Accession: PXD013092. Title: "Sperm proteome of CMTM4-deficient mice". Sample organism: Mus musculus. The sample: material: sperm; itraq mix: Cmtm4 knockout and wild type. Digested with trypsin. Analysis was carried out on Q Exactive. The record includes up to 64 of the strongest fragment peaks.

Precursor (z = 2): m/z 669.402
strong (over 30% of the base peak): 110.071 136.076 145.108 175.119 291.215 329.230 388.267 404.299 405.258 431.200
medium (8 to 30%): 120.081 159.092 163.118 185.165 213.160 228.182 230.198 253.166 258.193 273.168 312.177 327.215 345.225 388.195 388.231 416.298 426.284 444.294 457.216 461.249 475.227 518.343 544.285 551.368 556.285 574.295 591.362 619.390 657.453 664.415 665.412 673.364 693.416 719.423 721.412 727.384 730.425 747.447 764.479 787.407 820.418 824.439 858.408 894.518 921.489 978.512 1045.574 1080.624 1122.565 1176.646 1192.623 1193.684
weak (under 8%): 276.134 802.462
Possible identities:
1. (itraq4)-LSVFQTINK(itraq4), 99%
Mods: an iTRAQ 4-plex tag on the N-terminus and an iTRAQ 4-plex tag on K9 | Matched intensity: 39% | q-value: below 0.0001 | Observed mass: 1336.789 Da | Stretches of unproven order: none
Explained peaks:
291.215 → y1
145.108 → intact tag
405.258 → y2
444.294 → b3
894.518 → y6
120.081 → immonium F
619.390 → y4
345.225 → b2
258.193 → b1
416.298 → a3
518.343 → y3
230.198 → a1
1080.624 → y8
591.362 → b4
747.447 → y5
426.284 → b3-H2O
730.425 → y5-NH3
719.423 → b5
327.215 → b2-H2O
388.231 → y2-NH3
802.462 → b6-H2O